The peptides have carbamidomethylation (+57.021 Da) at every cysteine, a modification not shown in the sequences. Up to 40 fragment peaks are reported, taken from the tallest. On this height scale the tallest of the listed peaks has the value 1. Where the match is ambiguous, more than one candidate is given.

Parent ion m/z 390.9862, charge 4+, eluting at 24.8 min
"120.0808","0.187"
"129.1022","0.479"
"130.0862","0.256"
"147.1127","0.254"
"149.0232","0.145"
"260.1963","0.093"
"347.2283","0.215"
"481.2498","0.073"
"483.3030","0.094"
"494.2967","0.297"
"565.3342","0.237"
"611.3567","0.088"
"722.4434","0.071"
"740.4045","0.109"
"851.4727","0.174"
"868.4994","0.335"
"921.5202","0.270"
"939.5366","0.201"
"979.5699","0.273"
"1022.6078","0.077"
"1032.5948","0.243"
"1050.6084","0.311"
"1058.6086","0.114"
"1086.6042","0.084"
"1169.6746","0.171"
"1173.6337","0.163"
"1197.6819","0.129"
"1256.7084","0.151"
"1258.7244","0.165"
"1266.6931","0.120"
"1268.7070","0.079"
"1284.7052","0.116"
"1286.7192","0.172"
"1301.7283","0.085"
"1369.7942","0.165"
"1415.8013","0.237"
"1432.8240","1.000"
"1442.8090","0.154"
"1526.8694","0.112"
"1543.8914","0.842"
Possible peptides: {"KTRPKQEKAFSLK": 0.99}
Chemical formula: C70H121N21O19
Calculated mass: 1559.9148 Da
Share of listed intensity explained: 56%
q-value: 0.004
From protein: Protein LYRIC (MTDH, Q86UE4)
Residues: 479-491
Precursor neutral mass: 1559.916 Da
Fragment ions: 120.0808 immonium F, 129.1022 y1-18, 130.0862 y1-17, 147.1127 y1, 260.1963 y2, 347.2283 y3, 483.3030 b4, 494.2967 y4, 565.3342 y5, 851.4727 b7-17, 868.4994 b7, 979.5699 b8-17, 1050.6084 b9-17, 1197.6819 b10-17, 1284.7052 b11-17, 1301.7283 b11, 1415.8013 y12-17, 1432.8240 y12

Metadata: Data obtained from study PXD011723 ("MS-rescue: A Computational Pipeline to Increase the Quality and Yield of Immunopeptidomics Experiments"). This one is from Homo sapiens. Sample conditions: strain: Jurkat; material: cells; health: T-cell acute lymphoblastic leukemia; treatment: lysis with Triton X-100; dose: 0.113% (w/v); detergent concentration: high relative to critical micelle concentration; extract: HLA class I immunoprecipitation (W6/32); fraction: pooled odd fractions. No enzymatic digestion preceded the measurement of these peptides. These spectra were measured on Orbitrap Fusion Lumos.